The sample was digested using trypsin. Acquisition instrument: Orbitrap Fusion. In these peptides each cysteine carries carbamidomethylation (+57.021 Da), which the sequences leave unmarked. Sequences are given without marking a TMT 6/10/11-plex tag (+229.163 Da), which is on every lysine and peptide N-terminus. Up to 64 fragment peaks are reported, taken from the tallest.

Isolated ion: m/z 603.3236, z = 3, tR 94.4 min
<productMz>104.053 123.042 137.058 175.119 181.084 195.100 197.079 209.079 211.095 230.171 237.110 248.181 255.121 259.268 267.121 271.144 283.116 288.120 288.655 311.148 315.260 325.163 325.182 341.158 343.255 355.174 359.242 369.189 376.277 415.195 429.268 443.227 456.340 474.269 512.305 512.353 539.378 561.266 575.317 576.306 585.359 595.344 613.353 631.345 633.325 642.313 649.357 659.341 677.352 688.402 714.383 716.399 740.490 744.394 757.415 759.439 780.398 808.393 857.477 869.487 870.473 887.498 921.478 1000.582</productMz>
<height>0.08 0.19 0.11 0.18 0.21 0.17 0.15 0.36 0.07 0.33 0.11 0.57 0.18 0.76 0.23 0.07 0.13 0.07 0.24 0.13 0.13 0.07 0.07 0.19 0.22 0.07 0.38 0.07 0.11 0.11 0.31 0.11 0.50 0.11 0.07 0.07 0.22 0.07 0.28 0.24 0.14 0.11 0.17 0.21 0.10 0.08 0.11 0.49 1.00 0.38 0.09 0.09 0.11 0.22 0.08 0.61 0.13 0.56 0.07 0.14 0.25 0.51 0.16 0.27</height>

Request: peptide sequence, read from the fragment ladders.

The uncharged mass of the precursor at m/z 603.3236 (3+) is 1806.949 Da.

With water plus a proton (19.018) as the starting point, the y ladder from the C-terminus reads:
y1 175.119: +156.101 = R
y3 359.242: +184.123 = a mass that would fit A + L/I
y4 474.269: +115.027 = D
y5 575.317: +101.048 = T
y6 688.402: +113.085 = L/I
y7 759.439: +71.037 = A
y8 887.498: +128.059 = Q
y9 1000.582: +113.084 = L/I
MH+ minus the last y ion: 807.37 = residues not identified by this step

From a start of one proton (1.007), the b ions read from the N-terminal end:
b2 429.268: +428.261 = a mass that would fit A + Q, after taking off the terminal +229.16
b3 576.306: +147.038 = M(+15.99)
b4 677.352: +101.046 = T
b5 808.393: +131.041 = M
b6 921.478: +113.085 = L/I

What the steps support is [428.261 Da]M[+15.9949]TMLQALTD[184.123 Da]R; they leave the rest open. Mass does not tell L from I, so L stands for either.

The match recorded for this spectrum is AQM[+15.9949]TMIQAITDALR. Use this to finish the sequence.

428.261: [+229.1629]-AQ, 428.259 by calculation
184.123: AL, 184.121 by calculation
The whole peptide comes to 1806.953 Da, against 1806.949 measured.

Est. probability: 0.99
Peak assignments: immonium M 104.053; y1 175.119; intact tag 230.171; TDA internal 288.120; y3 359.242; b2 429.268; y4 474.269; b3-64 512.305; y5 575.317; b3 576.306; b4-64 613.353; a4 649.357; b4-18 659.341; b4 677.352; y6 688.402; b5-64 744.394; y7 759.439; a5 780.398; b5 808.393; b6-64 857.477; y8-18 869.487; y8-17 870.473; y8 887.498; b6 921.478; y9 1000.582